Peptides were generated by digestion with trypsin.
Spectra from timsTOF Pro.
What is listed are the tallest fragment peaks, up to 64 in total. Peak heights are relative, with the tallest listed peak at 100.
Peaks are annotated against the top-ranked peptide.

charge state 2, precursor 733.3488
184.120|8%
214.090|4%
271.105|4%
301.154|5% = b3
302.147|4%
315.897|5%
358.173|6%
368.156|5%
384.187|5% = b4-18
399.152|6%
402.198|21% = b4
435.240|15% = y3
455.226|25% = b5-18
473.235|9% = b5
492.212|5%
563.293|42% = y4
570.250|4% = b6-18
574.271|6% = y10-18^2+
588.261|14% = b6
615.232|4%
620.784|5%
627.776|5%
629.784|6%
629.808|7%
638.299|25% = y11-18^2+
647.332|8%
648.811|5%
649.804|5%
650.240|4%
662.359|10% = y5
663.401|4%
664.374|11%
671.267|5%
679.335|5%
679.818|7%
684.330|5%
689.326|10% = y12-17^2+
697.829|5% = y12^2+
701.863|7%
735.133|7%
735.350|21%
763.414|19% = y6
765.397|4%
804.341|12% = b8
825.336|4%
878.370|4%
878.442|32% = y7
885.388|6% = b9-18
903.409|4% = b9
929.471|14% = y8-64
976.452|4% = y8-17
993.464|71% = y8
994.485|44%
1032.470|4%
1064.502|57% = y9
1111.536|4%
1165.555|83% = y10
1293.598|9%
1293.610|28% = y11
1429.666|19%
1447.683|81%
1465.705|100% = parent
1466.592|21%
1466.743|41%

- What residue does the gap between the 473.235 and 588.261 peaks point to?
  Here the gap is 115.026, a match for aspartate (D) with its residue mass of 115.027.

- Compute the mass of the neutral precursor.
  Take the m/z, subtract 1.00728, multiply what remains by 2, and you get 1464.683 Da.

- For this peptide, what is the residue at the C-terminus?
  Arginine, symbol R.

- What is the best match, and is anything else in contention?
  ATQTADDTVQM[+15.9949]IR (prob. 99%)

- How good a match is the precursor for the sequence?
  The calculated value is m/z 733.3512, and the resulting error is -3.3 ppm.